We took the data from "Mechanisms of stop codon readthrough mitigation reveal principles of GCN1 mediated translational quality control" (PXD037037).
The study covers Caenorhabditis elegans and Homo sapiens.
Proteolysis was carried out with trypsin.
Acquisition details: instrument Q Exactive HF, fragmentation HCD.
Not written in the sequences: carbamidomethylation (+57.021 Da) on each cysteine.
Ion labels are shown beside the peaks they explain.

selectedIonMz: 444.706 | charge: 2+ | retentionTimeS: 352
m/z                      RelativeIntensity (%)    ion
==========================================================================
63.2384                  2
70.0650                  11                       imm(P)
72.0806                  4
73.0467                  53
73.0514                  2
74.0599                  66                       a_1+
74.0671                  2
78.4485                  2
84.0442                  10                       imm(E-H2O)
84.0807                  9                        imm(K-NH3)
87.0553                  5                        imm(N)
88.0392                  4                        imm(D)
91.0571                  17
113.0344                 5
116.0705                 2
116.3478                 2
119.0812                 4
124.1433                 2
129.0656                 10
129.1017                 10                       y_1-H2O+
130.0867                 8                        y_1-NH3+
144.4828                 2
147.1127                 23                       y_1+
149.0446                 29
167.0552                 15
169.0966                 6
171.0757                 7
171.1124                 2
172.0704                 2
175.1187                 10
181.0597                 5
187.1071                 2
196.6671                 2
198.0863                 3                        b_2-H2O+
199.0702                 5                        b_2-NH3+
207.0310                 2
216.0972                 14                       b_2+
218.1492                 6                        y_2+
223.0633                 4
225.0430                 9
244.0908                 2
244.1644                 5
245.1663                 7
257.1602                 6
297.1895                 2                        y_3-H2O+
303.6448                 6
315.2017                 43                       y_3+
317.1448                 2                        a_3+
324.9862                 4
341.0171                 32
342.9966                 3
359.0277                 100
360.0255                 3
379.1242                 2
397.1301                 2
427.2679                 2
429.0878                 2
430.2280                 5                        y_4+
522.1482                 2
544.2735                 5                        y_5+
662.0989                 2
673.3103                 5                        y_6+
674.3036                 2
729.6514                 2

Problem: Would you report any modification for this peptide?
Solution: No, there is none to report.

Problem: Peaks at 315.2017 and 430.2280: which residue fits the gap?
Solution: Gap 115.0263: aspartate (D), residue mass 115.0269.

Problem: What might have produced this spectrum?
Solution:
- TNENDPAK [0.99]

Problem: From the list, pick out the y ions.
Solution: y1, y2, y3, y4, y5 and y6.

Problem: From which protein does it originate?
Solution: Small ribosomal subunit protein mS29 (DAP3, P51398, Homo sapiens), residues 51 to 58.